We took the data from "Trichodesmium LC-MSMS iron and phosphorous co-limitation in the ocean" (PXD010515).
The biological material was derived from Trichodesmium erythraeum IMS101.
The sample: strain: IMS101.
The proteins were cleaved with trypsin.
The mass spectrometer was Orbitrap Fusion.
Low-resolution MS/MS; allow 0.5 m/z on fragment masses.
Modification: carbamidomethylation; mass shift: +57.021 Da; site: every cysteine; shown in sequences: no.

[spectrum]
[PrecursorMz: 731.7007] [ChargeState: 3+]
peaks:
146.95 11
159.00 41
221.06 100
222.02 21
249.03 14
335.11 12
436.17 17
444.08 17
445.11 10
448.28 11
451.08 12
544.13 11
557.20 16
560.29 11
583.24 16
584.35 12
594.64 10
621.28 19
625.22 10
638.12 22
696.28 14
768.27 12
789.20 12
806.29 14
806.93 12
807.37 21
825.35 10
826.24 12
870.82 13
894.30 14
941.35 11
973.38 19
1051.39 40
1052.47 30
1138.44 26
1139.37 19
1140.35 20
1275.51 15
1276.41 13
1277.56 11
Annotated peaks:
ion	m/z
y1	146.95
imm(W)	159.00
a2	221.06
b2	249.03
y3	335.11
y4	436.17
y14+++	544.13
y5	583.24
y11++	638.12
y6	696.28
b13++ or y14-H2O++	806.29
y7-H2O	807.37
y7	825.35
b16++ or y16++	973.38
y9	1051.39
y9 M+1	1052.47
y10	1138.44
y10 M+1	1139.37
y11	1275.51
y11 M+1	1276.41
Interpretation: TFWEQLLHSPEEIFTSTK
Reliability: 99%
Explained intensity: 64%
Bonds covered: 11 of 17
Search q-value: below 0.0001
From protein: Deoxyribodipyrimidine photo-lyase (Tery_1113, Q116U8)
Residues whose order the peaks leave open: T1-F2, W3-E4, Q5-L7, P10-E11, S16-T17